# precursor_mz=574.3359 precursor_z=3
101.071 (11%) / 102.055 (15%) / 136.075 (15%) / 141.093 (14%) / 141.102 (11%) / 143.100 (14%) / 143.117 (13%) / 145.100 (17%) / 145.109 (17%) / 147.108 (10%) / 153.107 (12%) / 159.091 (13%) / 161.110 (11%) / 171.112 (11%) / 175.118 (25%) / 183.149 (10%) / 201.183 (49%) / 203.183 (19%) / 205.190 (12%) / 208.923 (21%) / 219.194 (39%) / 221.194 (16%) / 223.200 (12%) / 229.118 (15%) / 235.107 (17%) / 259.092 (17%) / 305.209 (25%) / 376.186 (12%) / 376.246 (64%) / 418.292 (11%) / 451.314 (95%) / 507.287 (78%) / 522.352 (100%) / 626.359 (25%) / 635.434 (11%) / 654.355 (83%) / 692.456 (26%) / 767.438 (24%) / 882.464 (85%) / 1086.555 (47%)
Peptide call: (itraq8)-AMFIDFGLAK(itraq8) [0.99]
Modifications: an iTRAQ 8-plex tag on the N-terminus and an iTRAQ 8-plex tag on K10 | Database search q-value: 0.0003
Matched peaks:
143.117	internal GL-CO
171.112	internal GL
229.118	internal ID
305.209	tag ion
376.186	internal FID
376.246	b1
451.314	y1
507.287	b2
522.352	y2
626.359	a3
635.434	y3
654.355	b3
692.456	y4
767.438	b4
882.464	b5
1086.555	b7

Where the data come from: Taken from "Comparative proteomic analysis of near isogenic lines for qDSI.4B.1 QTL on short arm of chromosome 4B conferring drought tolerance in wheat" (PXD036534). The origin of the sample is Triticum aestivum. Conditions of this sample: strain: near-isogenic line pair qDSI.4B.1-8; material: flag leaf; time: 7 days after anthesis; fraction: 8. Proteins were cut into peptides with trypsin. Source instrument: Q Exactive HF.